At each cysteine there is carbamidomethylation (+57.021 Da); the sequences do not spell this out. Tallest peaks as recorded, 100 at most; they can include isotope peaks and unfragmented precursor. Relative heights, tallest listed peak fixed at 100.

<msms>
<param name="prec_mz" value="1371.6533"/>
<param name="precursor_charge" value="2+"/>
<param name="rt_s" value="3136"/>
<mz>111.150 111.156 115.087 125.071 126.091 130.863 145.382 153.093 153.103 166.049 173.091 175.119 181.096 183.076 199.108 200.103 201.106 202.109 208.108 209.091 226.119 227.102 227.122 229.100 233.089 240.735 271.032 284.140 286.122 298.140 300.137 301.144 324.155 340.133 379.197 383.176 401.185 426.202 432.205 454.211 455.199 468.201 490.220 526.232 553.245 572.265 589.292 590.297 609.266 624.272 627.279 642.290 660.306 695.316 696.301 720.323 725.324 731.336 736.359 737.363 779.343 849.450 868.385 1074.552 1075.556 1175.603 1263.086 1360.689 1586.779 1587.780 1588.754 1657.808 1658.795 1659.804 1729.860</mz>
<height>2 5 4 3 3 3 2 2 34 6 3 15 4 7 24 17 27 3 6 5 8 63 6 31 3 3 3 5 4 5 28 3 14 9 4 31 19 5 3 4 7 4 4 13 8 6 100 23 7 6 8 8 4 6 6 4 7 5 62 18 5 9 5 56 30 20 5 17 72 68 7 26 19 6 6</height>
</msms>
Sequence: AQPEPMATSTAAPEGQTPQIFPWMR [high]
Chemical formula: C121H184N32O37S2; Calculated mass: 2741.2942 Da; Share of listed intensity explained: 76%; Cleavages seen: 12 of 24; Order taken from the database: A1-Q2, P3-E4, P5-A7, T8-A11, P13-E14, G15-Q16, P18-Q19, P22-M24
Interpreted peaks: 173.091 (int(AT)), 175.119 (y1+), 181.096 (int(TP-H2O)), 183.076 (b2-NH3+), 199.108 (int(TP)), 200.103 (b2+), 201.106 (int(PM-CO)), 202.109 (int(PM-CO) M+1), 209.091 (int(PE-H2O)), 226.119 (int(QP)), 227.102 (int(PE)), 229.100 (int(PM)), 284.140 (int(PW)), 298.140 (int(APE)), 300.137 (int(PMA)), 324.155 (int(PEP)), 401.185 (int(PMAT)), 426.202 (b4+), 455.199 (int(PEPM)), 526.232 (int(PEPMA)), 572.265 (y4-NH3+), 589.292 (y4+), 590.297 (y4+ M+1), 627.279 (int(PEPMAT)), 725.324 (b7+), 736.359 (y5+), 737.363 (y5+ M+1), 849.450 (y6+), 1074.552 (y8+), 1075.556 (y8+ M+1), 1175.603 (y9+), 1263.086 (y23-H2O++), 1360.689 (y11+), 1586.779 (y13+), 1587.780 (y13+ M+1), 1657.808 (y14+)

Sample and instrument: Sample source (organism): Homo sapiens. enzyme=trypsin. Fragmented by HCD.